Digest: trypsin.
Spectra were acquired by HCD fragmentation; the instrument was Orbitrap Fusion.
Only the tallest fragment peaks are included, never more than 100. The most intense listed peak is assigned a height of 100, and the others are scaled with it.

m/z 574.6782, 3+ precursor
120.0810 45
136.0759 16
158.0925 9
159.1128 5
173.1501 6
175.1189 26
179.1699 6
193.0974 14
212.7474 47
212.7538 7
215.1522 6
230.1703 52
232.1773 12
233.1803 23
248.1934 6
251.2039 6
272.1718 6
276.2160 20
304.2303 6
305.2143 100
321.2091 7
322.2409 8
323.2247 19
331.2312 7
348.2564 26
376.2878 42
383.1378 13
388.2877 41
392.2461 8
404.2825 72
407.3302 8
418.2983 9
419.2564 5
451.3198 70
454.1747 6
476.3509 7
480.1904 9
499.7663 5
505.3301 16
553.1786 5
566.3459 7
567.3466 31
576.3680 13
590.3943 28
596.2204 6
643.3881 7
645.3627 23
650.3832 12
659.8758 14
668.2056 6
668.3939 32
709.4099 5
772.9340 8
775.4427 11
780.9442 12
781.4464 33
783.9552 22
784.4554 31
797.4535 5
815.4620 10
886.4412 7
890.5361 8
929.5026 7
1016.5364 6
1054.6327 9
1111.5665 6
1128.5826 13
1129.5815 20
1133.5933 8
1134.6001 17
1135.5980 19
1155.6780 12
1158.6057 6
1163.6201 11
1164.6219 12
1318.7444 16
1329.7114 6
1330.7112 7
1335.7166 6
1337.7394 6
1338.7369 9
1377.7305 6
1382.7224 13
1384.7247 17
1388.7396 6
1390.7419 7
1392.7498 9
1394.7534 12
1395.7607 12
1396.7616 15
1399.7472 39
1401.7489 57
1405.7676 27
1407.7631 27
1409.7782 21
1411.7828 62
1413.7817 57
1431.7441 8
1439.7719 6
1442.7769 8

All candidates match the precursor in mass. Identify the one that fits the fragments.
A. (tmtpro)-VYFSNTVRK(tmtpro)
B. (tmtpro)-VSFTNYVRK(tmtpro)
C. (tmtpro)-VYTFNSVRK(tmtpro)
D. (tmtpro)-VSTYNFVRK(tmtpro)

Candidate C, (tmtpro)-VYTFNSVRK(tmtpro). Series b and y, matched ions: 7 for A, 5 for B, 11 for C and 5 for D.

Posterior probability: 99%
Interpreted peaks: 120.08: imm(F); 136.08: imm(Y); 305.21: whole tag; 376.29: a1; 404.28: b1; 451.32: y1; 567.35: b2; 590.39: y2-NH3; 650.38: b3-H2O; 659.88: y8++; 668.39: b3; 797.45: b4-H2O; 815.46: b4; 890.54: y5-NH3; 929.50: b5; 1016.54: b6; 1054.63: y6; 1155.68: y7; 1318.74: y8